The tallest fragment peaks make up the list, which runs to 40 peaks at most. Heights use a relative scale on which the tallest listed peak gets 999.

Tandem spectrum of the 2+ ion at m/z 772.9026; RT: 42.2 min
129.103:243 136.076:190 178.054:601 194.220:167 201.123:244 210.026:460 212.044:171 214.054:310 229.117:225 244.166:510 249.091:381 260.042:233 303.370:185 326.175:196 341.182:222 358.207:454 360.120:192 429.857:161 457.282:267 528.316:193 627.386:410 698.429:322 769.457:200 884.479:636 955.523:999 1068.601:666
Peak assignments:
y2 +PK	244.166
y3 +N	358.207
y4 +V	457.282
y5 +A	528.316
y6 +V	627.386
y7 +A	698.429
y8 +A	769.457
y9 +D	884.479
y10 +A	955.523
y11 +L	1068.601
b2 +VE	229.117
y1-H2O	129.103
y3-NH3	341.182
a2	201.123
internal TM[+15.9949]	249.091
Proposed peptide: VETM[+15.9949]LADAAVAVNPK
P(correct): 99%
Precursor error: -0.6 ppm
Matched intensity: 68%
Backbone bonds with an ion: 11 of 14
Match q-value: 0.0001
Observed mass: 1543.791 Da
Order taken from the database: V1-E2, T3-M4, P14-K15

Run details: Digestion of the proteins employed trypsin. The instrument was Q Exactive, and the fragmentation method was HCD.